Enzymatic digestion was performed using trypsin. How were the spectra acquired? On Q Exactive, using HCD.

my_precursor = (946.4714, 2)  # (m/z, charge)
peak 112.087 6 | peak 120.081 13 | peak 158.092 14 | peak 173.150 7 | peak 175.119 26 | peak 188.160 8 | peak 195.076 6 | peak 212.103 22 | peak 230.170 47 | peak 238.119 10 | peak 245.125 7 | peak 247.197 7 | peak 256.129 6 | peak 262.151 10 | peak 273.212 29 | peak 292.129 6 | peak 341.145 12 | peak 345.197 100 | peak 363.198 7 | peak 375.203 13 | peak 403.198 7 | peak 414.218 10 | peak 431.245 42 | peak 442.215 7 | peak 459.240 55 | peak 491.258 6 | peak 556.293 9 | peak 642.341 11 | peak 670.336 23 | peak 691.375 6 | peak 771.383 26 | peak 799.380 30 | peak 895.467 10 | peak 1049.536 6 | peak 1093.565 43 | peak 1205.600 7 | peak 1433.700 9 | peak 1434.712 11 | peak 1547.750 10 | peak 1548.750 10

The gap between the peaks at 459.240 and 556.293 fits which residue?
Gap: 97.053 | Match: proline (P) | Residue mass: 97.053

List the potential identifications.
{"[TMT6plex]-DNPNEPTGFSIQTSR": 0.99}

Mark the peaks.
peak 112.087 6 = R-NH3 immonium | peak 120.081 13 = F immonium | peak 158.092 14 = y1-NH3 | peak 173.150 7 = none | peak 175.119 26 = y1 | peak 188.160 8 = none | peak 195.076 6 = none | peak 212.103 22 = internal NP | peak 230.170 47 = intact tag | peak 238.119 10 = internal PTG-H2O | peak 245.125 7 = y2-NH3 | peak 247.197 7 = none | peak 256.129 6 = internal PTG | peak 262.151 10 = y2 | peak 273.212 29 = none | peak 292.129 6 = internal GFS | peak 341.145 12 = internal PNE | peak 345.197 100 = b1 | peak 363.198 7 = y3 | peak 375.203 13 = none | peak 403.198 7 = internal PTGF | peak 414.218 10 = none | peak 431.245 42 = a2 | peak 442.215 7 = b2-NH3 | peak 459.240 55 = b2 | peak 491.258 6 = y4 | peak 556.293 9 = b3 | peak 642.341 11 = a4 | peak 670.336 23 = b4 | peak 691.375 6 = y6 | peak 771.383 26 = a5 | peak 799.380 30 = b5 | peak 895.467 10 = y8 | peak 1049.536 6 = none | peak 1093.565 43 = y10 | peak 1205.600 7 = none | peak 1433.700 9 = y13 | peak 1434.712 11 = y13 isotope | peak 1547.750 10 = y14 | peak 1548.750 10 = y14 isotope

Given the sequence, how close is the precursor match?
The deviation from the calculated m/z of 946.4710 is +0.4 ppm.

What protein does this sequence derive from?
Pectinesterase (KIW84_076417, A0A9D4VWF3, Pisum sativum), residues 362 to 376.

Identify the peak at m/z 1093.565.
m/z 1093.565 corresponds to y10, i.e. the last 10 residues (PTGFSIQTSR), charge 1+.